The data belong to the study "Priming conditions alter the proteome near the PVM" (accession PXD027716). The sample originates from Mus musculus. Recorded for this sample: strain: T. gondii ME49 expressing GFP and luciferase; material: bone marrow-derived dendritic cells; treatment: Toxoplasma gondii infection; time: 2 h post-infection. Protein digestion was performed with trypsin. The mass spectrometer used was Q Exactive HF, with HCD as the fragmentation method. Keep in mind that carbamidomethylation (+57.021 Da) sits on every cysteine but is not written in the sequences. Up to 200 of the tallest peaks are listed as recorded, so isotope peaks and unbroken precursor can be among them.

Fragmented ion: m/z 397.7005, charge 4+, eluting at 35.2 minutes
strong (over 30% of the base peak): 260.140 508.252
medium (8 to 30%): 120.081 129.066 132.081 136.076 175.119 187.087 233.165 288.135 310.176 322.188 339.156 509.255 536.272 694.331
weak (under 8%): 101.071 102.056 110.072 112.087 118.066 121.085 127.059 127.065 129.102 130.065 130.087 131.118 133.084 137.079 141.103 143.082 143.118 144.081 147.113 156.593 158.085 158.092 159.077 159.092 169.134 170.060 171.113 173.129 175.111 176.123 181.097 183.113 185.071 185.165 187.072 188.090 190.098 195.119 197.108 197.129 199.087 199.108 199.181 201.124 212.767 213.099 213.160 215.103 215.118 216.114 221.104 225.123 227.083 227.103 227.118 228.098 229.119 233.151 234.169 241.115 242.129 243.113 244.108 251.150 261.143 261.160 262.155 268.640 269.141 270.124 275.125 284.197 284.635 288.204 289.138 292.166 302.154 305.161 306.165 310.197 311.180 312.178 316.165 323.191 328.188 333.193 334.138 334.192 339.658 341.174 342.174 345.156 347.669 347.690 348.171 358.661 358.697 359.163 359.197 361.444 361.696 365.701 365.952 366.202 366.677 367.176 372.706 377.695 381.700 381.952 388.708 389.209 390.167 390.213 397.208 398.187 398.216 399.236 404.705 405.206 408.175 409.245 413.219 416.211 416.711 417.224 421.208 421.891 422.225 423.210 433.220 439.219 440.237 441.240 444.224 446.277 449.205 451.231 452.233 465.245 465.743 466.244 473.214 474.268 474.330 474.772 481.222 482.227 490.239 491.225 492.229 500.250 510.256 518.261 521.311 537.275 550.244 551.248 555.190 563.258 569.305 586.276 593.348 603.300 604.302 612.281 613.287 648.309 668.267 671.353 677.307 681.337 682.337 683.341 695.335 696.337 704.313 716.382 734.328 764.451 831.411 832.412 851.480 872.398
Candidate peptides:
1. M(ox)LM(ox)HLVDIYQHR - strong
Matched intensity: 10%
Backbone bonds with an ion: 7 of 11
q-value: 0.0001
From protein: E3 ubiquitin-protein ligase RNF213 (Rnf213, E9Q555)
Protein's organism: Mus musculus
Precursor neutral mass: 1586.773 Da
Order taken from the database: M1-L5
Annotation: y1 at 175.119; y2 at 312.178; y2++ at 156.593; y3 at 440.237; y4 at 603.300; y4++ at 302.154; y5 at 716.382; y5++ at 358.697; y6 at 831.411; y6++ at 416.211; y7++ at 465.743; b7 at 872.398; y1-NH3 at 158.092; y3-H2O at 422.225; y3-NH3 at 423.210; y4-NH3 at 586.276; b2-CH4SO at 197.129; b4-CH4SO at 481.222; prec-CH4SO++++ at 381.700; imm. Q at 101.071; imm. H at 110.072; imm. R-NH3 at 112.087; imm. Y at 136.076; imm. Y M+1 at 137.079; y1 M+1 at 176.123; y5++ M+1 at 359.197; prec-CH4SO++++ M+1 at 381.952; y6++ M+1 at 416.711; y3 M+1 at 441.240; y7++ M+1 at 466.244; b4-CH4SO M+1 at 482.227; y4 M+1 at 604.302; y6 M+1 at 832.412